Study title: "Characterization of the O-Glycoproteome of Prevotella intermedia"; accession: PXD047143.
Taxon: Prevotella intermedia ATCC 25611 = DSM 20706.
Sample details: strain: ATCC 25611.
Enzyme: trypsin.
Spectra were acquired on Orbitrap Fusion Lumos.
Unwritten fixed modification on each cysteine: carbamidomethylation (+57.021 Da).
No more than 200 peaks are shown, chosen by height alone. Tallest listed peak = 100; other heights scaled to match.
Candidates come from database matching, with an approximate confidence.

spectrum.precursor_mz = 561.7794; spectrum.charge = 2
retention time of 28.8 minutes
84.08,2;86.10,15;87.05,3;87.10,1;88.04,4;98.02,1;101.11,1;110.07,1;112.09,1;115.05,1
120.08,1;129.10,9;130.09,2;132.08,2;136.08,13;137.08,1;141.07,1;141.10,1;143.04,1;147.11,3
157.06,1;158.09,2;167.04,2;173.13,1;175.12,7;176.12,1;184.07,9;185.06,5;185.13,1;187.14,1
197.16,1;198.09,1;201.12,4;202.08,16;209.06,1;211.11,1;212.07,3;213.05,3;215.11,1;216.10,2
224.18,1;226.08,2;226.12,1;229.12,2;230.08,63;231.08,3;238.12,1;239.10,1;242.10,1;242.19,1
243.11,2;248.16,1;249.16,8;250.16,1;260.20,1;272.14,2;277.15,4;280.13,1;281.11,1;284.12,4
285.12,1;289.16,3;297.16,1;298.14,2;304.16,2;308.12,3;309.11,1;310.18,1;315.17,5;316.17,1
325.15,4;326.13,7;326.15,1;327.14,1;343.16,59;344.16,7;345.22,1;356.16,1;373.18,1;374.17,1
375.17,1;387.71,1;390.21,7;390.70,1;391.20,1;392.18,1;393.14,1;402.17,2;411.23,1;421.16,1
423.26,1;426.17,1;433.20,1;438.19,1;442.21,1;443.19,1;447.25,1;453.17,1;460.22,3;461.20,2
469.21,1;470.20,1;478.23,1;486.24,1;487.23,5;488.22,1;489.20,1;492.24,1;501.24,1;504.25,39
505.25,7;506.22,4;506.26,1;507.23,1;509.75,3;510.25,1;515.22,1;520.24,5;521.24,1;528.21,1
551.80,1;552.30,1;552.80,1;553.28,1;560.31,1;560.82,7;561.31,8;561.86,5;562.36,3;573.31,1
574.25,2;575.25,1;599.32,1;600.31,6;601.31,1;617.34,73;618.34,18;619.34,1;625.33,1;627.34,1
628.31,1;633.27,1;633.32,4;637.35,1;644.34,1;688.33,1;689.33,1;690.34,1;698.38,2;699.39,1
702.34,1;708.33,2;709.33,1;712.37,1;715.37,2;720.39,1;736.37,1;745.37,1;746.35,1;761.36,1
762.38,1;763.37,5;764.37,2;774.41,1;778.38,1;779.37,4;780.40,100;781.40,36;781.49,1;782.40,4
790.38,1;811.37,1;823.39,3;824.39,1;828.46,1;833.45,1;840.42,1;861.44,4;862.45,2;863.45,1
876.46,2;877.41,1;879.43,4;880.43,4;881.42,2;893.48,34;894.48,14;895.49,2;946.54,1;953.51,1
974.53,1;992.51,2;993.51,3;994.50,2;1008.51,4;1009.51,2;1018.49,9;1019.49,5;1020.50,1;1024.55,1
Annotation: 175.12 (y1 +R), 289.16 (y2 +N), 390.21 (y3 +T), 504.25 (y4 +N), 617.34 (y5 +I), 780.40 (y6 +Y), 390.70 (y6++), 893.48 (y7 +L), 1008.51 (y8 +D), 230.08 (b2 +ND), 343.16 (b3 +L), 506.22 (b4 +Y), 158.09 (y1-NH3), 272.14 (y2-NH3), 373.18 (y3-NH3), 486.24 (y4-H2O), 487.23 (y4-NH3), 599.32 (y5-H2O), 600.31 (y5-NH3), 762.38 (y6-H2O), 763.37 (y6-NH3), 876.46 (y7-NH3), 212.07 (b2-H2O), 213.05 (b2-NH3), 325.15 (b3-H2O), 326.13 (b3-NH3), 489.20 (b4-NH3), 87.05 (a1), 202.08 (a2), 315.17 (a3), 478.23 (a4), 201.12 (int. DL-CO), 229.12 (int. DL), 249.16 (int. LY-CO), 277.15 (int. LY), 391.20 (int. YIN), 392.18 (int. DLY), 492.24 (int. YINT), 86.10 (immonium L/I), 88.04 (immonium D), 112.09 (immonium R-NH3), 136.08 (immonium Y), 87.10 (immonium L/I isotope), 137.08 (immonium Y isotope), 176.12 (y1 isotope), 231.08 (b2 isotope), 250.16 (int. LY-CO isotope), 316.17 (a3 isotope), 326.15 (b3-H2O isotope), 327.14 (b3-NH3 isotope), 344.16 (b3 isotope), 505.25 (y4 isotope), 506.26 (y4 2nd isotope), 507.23 (b4 isotope), 601.31 (y5-NH3 isotope), 618.34 (y5 isotope), 619.34 (y5 2nd isotope), 764.37 (y6-NH3 isotope), 781.40 (y6 isotope), 782.40 (y6 2nd isotope), 894.48 (y7 isotope), 895.49 (y7 2nd isotope), 1009.51 (y8 isotope)
Proposed peptide: NDLYINTNR (very strong)
Chemical formula: C47H75N15O17
Calculated mass: 1121.5465 Da
Precursor mass error: -2.0 ppm
Explained intensity: 73%
Observed mass: 1121.544 Da
Order taken from the database: none
Probable co-eluting peptide: GSAMHVDLYK, charge 2, m/z 560.78; its peaks: 147.11 (y1), 216.10 (b3), 310.18 (y2), 423.26 (y3), 637.35 (y5), 774.41 (y6), 811.37 (b8)